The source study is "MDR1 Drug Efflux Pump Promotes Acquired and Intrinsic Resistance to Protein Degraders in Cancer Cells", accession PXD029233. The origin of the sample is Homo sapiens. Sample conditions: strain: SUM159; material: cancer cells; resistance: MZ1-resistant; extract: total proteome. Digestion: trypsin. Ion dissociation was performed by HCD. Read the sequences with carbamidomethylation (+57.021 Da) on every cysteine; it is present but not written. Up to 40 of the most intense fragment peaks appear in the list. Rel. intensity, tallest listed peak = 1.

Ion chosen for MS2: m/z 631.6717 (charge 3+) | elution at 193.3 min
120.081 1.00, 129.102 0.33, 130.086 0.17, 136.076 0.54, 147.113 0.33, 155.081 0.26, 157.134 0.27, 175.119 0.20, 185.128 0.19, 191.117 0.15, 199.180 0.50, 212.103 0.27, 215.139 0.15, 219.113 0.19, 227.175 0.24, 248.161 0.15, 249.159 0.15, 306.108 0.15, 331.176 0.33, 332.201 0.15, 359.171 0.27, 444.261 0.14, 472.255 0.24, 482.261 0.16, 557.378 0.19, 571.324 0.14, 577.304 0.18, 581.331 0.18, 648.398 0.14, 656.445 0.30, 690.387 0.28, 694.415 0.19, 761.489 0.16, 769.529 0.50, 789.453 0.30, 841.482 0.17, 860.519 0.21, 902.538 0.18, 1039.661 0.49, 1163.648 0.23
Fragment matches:
147.113	y1 +K
248.161	y2 +T
482.261	y4 +AY
581.331	y5 +V
694.415	y6 +L
841.482	y7 +F
129.102	y1-H2O
130.086	y1-NH3
120.081	imm. F
136.076	imm. Y
Hits:
1. LGEYYLQNAFLVAYTK: 0.90
Calculated monoisotopic mass: 1891.9720 Da
Error: +11.2 ppm
Share of listed intensity explained: 31%
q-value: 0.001
Protein match: Alpha-fetoprotein (AFP, P02771)
Species: Homo sapiens
Neutral mass: 1891.993 Da
Residues the ladder does not order: L1-A9, A13-Y14